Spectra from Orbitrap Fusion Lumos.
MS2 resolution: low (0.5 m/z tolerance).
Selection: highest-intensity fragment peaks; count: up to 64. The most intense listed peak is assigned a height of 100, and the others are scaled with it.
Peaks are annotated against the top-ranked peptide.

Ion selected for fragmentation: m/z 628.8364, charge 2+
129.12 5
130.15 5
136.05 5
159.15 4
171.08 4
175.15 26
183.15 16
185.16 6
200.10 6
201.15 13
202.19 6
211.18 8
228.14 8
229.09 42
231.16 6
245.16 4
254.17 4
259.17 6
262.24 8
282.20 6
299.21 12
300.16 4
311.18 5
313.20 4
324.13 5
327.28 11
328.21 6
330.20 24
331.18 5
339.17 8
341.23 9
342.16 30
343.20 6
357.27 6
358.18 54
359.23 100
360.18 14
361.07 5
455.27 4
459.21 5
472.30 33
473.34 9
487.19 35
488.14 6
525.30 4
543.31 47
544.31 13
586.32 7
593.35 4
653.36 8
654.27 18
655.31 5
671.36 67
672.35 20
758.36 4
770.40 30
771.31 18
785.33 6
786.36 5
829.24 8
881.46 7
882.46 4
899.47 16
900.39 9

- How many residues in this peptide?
  Length: 11 residues.

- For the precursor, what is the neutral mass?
  A neutral mass of 1255.658 Da follows from (m/z − 1.00728) × 2.

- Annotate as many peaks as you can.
  175.15: y1 | 262.24: y2 | 359.23: y3 | 472.30: y4 | 543.31: y5 | 671.36: y6 | 770.40: y7 | 899.47: y8 | 259.17: b2 | 358.18: b3 | 487.19: b4 | 586.32: b5 | 785.33: b7 | 245.16: y2-NH3 | 342.16: y3-NH3 | 455.27: y4-NH3 | 525.30: y5-H2O | 653.36: y6-H2O | 654.27: y6-NH3 | 327.28: y6-H2O²⁺ | 231.16: a2 | 330.20: a3 | 459.21: a4 | 341.23: b3-NH3 or y3-H2O | 360.18: y3 13C | 473.34: y4 13C | 488.14: b4 13C | 544.31: y5 13C | 655.31: y6-NH3 13C | 672.35: y6 13C | 771.31: y7 13C | 900.39: y8 13C

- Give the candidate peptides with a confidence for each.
  (-17.03)-QFVEVQALPSR
Chance of being right: 99%

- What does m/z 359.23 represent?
  The identity of the m/z 359.23 peak is y3: the last 3 residues (PSR), charge 1+.

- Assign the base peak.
  It is y3 at m/z 359.23: the last 3 residues (PSR), charge 1+.

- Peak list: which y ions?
  y1, y2, y3, y4, y5, y6, y7 and y8.

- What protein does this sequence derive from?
  Leucine-rich repeat LGI family member 2 (Lgi2, Q8K4Z0), residues 457 to 467.